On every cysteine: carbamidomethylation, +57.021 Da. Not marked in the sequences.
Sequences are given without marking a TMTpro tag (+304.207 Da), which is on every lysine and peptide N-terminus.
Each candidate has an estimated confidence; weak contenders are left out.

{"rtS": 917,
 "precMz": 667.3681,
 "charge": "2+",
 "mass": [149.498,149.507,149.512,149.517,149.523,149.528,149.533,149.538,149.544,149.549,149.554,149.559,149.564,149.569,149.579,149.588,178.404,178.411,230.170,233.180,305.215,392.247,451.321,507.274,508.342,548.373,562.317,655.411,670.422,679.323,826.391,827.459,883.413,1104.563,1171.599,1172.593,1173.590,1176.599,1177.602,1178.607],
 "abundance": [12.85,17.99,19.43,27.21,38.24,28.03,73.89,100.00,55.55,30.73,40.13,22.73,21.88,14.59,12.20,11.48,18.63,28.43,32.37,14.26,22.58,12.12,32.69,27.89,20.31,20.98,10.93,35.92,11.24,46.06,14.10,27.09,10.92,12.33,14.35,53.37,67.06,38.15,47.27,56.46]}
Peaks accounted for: 679.323 is b4, 655.411 is y3, 451.321 is y1, 507.274 is b2, 827.459 is y5, 305.215 is intact tag, 508.342 is y2, 826.391 is b5, 392.247 is b1, 883.413 is b6
First choice: SDGDFGK
Assignment confidence: near certain
Alternatives: n/a
Modified residues: only the fixed ones
Molecular formula: C46[13C]14H94N10[15N]4O19
Theoretical neutral mass: 1332.7171 Da
Precursor error: +3.4 ppm
Explained intensity: 21%
Protein match: Ankyrin repeat domain-containing protein 11 (ANKRD11, Q6UB99)
Location: 989-995
Species: Homo sapiens
Order taken from the database: G3-D4

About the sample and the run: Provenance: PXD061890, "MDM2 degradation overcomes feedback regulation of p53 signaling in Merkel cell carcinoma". Source species: Homo sapiens. Digestion of the proteins employed trypsin. Acquisition details: instrument Orbitrap Fusion Lumos, fragmentation HCD.